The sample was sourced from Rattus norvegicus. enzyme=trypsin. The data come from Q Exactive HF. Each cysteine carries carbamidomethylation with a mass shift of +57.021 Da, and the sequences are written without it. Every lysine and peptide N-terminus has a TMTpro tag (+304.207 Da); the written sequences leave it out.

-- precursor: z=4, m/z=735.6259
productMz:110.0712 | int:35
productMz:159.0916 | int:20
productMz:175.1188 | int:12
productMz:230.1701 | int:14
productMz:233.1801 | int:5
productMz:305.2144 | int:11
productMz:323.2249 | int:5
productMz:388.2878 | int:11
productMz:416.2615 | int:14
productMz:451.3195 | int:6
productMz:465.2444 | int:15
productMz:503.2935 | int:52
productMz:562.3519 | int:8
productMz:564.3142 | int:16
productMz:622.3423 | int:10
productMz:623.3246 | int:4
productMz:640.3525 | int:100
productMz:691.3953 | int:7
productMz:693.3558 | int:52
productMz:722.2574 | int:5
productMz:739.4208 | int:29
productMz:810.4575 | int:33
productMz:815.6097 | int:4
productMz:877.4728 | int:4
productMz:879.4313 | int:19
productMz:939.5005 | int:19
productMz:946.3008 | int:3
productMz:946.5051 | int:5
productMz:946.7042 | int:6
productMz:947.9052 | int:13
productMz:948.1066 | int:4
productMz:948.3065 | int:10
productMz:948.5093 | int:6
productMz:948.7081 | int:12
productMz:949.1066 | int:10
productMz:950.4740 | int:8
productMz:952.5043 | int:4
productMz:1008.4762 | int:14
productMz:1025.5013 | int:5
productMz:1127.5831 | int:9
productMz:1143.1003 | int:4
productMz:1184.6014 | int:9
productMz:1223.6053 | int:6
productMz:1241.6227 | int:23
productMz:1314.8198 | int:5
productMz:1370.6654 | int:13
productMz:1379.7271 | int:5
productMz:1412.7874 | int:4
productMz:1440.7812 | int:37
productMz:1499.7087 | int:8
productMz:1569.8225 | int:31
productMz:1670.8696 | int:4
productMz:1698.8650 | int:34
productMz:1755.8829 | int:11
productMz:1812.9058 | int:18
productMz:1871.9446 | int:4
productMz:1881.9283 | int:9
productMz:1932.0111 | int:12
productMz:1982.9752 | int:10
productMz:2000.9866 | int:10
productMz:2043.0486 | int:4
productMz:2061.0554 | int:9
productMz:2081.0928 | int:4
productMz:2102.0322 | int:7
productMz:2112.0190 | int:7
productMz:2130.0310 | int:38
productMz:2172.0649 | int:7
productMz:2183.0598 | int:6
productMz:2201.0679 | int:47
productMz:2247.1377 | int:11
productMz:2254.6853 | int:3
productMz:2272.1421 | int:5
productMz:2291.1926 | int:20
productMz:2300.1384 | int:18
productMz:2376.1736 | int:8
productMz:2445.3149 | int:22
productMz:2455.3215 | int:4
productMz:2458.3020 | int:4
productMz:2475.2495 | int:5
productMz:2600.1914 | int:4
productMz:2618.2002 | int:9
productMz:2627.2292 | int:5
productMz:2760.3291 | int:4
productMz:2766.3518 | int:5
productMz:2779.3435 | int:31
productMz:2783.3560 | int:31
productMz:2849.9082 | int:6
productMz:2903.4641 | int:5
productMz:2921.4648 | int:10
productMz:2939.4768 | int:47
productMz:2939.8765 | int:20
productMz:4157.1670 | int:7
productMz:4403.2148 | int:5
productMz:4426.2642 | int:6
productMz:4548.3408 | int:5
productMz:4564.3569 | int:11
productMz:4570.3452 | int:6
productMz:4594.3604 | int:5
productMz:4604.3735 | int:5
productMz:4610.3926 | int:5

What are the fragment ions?
y1 = 175.1188, y4 = 416.2615, y5 = 503.2935, y6 = 640.3525, y7 = 739.4208, y8 = 810.4575, y9 = 939.5005, y11 = 1127.5831, y12 = 1184.6014, y13 = 1241.6227, y14 = 1370.6654, y15 = 1499.7087, y16 = 1932.0111, y17 = 2061.0554, y18 = 2247.1377, y19 = 2376.1736, y20 = 2475.2495, b1 = 465.2444, b2 = 564.3142, b3 = 693.3558, b4 = 879.4313, b5 = 1008.4762, b6 = 1440.7812, b7 = 1569.8225, b8 = 1698.8650, b9 = 1755.8829, b10 = 1812.9058, b11 2+ = 950.4740, b12 = 2000.9866, b13 = 2130.0310, b14 = 2201.0679, b15 = 2300.1384, y6-H2O = 622.3423, y6-NH3 = 623.3246, y13-H2O = 1223.6053, y17-H2O = 2043.0486, b11-H2O = 1881.9283, b12-H2O = 1982.9752, b13-H2O = 2112.0190, b14-H2O = 2183.0598, a6 = 1412.7874, a8 = 1670.8696, a13 = 2102.0322, a15 = 2272.1421, prec = 2939.4768, int EK = 562.3519, int EKE = 691.3953, int EWEK = 877.4728, imm(H) = 110.0712, imm(W) = 159.0916, intact tag = 305.2144

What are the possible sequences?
{"CVEWEKEEGGSTEAVHSGLAR": "99%"}

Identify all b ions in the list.
b1, b2, b3, b4, b5, b6, b7, b8, b9, b10, b11, b12, b13, b14 and b15.